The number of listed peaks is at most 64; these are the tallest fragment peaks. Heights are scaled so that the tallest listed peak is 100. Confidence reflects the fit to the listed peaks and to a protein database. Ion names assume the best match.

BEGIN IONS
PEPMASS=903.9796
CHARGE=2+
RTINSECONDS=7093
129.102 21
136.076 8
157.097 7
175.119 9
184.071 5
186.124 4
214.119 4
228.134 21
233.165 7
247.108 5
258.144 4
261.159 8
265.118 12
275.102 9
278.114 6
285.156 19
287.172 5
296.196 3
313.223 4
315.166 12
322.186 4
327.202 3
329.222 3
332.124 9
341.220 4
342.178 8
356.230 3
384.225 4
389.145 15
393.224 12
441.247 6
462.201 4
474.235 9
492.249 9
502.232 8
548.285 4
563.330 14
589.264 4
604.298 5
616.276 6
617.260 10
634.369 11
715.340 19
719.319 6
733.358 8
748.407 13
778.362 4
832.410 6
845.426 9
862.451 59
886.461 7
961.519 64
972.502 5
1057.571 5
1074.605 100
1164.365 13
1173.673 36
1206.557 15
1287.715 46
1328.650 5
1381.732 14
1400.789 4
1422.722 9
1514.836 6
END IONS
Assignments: {"175.119": "y1 +R", "322.186": "y2 +F", "393.224": "y3 +A", "563.330": "y5 +GI", "634.369": "y6 +A", "748.407": "y7 +N", "862.451": "y8 +N", "961.519": "y9 +V", "1074.605": "y10 +L", "1173.673": "y11 +V", "1287.715": "y12 +N", "1400.789": "y13 +L", "1514.836": "y15 +GG", "733.358": "b7", "845.426": "y8-NH3", "1057.571": "y10-NH3", "275.102": "b2-H2O", "332.124": "b3-H2O", "389.145": "b4-H2O", "502.232": "b5-H2O", "616.276": "b6-H2O", "617.260": "b6-NH3", "715.340": "b7-H2O", "265.118": "a2", "186.124": "int(NV-CO)", "214.119": "int(NV)", "228.134": "int(LN)", "278.114": "int(YGG)", "285.156": "int(GLN)", "327.202": "int(LNV)", "342.178": "int(GGLN)", "384.225": "int(GLNV)", "441.247": "int(LVNN)", "136.076": "imm Y"}
Assignment: EYGGLNVLVNNAGIAFR
Assignment confidence: 99%
Modifications: none
Chemical formula: C81H127N23O24
Calculated monoisotopic mass: 1805.9424 Da
Precursor error: +1.2 ppm
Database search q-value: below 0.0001
Source protein: Carbonyl reductase [NADPH] 3 (Cbr3, B2GV72)
Residues whose order the peaks leave open: E1-Y2, G13-I14

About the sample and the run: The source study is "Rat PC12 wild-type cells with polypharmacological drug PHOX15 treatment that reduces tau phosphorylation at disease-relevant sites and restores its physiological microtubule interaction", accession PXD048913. The sample under study is from Rattus norvegicus. Digest: trypsin. Measurements were performed with Q Exactive as the instrument.